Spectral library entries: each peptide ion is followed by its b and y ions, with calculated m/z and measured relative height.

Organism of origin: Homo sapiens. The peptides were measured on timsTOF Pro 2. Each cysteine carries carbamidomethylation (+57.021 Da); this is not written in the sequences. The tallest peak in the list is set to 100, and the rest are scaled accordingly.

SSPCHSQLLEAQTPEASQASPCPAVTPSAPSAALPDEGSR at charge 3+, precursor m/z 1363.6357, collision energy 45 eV
448.215 71 y4
550.273 100 y11^2+
563.242 81 y5
656.246 14 b6
660.295 75 y6
844.416 53 y8
915.453 75 y9
990.478 74 y20^2+
1099.538 42 y11
1139.515 62 b10
1177.058 67 y24^2+
1184.021 83 b22^2+
1212.577 55 y25^2+
1268.066 47 b24^2+
1317.600 55 b25^2+
1325.624 71 y27^2+
1338.611 26 b12
1354.660 61 y14
1368.124 66 b26^2+
1455.707 16 y15
1475.696 48 y30^2+

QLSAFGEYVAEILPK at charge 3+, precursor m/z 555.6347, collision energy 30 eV
244.166 34 y2
670.413 100 y6
769.482 43 y7
896.415 20 b8
932.545 29 y8

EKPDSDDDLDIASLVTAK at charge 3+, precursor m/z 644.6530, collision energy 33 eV
418.266 73 y4
470.225 66 b4
618.382 59 y6
672.284 100 b6
689.419 56 y7
787.310 48 b7
902.337 56 b8
917.530 45 y9
1130.448 59 b10

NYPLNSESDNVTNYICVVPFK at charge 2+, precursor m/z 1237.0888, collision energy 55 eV
278.114 13 b2
375.166 37 b3
391.234 100 y3
488.250 47 b4
490.302 51 y4
749.401 36 y6
818.368 9 b7
1025.549 30 y8
1139.592 28 y9
1233.538 36 b11
1240.639 44 y10
1453.751 31 y12

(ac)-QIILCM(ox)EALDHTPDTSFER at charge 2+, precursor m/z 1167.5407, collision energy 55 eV
538.262 72 y4
639.310 50 y5
754.337 100 y6
851.389 97 y7
1089.496 100 y9
1204.523 85 y10
1245.585 86 b10

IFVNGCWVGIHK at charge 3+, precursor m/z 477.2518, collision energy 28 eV
284.172 63 y2
360.228 15 b3
454.277 100 y4
478.742 86 y8^2+
531.293 22 b5
535.764 42 y9^2+
553.346 40 y5
585.298 52 y10^2+
691.323 38 b6
739.425 56 y6
899.456 26 y7
956.477 36 y8
1070.520 37 y9

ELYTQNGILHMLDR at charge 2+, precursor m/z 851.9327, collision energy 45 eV
403.230 61 y3
406.197 100 b3
534.270 98 y4
635.304 46 b5
671.329 58 y5
749.346 48 b6
784.413 70 y6
954.519 37 y8
1068.562 85 y9
1196.620 81 y10
1297.668 31 y11
1460.731 15 y12

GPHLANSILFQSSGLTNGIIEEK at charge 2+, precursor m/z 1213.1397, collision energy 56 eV
405.198 52 y3
476.262 100 b5
677.337 54 b7
688.388 27 y6
903.478 58 y8
903.505 45 b9
1050.573 29 b10
1073.584 42 y10
1178.632 63 b11

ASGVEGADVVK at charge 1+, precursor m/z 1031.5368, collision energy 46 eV
572.267 40 b7
588.335 54 y6
717.378 89 y7
786.363 100 b9
885.431 30 b10

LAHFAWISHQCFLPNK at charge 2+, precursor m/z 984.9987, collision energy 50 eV
261.156 61 y2
322.187 66 b3
358.208 100 y3
469.256 74 b4
471.293 48 y4
540.293 41 b5
618.361 33 y5
726.372 53 b6
839.456 78 b7
906.450 42 y7
1043.509 34 y8
1130.541 25 y9
1243.625 17 y10
1500.742 46 y12
1611.789 7 b13

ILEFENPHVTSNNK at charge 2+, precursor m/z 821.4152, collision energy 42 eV
356.218 49 b3
563.278 37 y5
799.406 69 y7
896.458 100 y8
1010.501 20 y9
1079.552 46 b9
1286.612 53 y11

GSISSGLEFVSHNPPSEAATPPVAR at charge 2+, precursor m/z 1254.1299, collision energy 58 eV
489.230 60 b6
539.330 29 y5
602.314 57 b7
711.415 91 y7
731.357 43 b8
782.452 62 y8
878.425 32 b9
977.494 100 b10
1064.526 53 b11
1192.632 55 y12
1201.585 53 b12
1306.675 49 y13
1315.628 57 b13
1530.766 79 y15

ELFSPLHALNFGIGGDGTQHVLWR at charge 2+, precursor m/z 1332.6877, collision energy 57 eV
474.282 21 y3
573.351 100 y4
687.371 63 b6
710.410 40 y5
824.430 54 b7
838.468 59 y6
895.467 35 b8
1168.586 17 y10
1225.607 6 y11

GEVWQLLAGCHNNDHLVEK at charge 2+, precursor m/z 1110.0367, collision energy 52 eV
472.219 94 b4
488.308 94 y4
600.278 100 b5
625.367 64 y5
713.362 95 b6
826.446 9 b7
854.437 26 y7
897.483 55 b8
1322.591 37 y11
1393.628 68 y12
1619.796 45 y14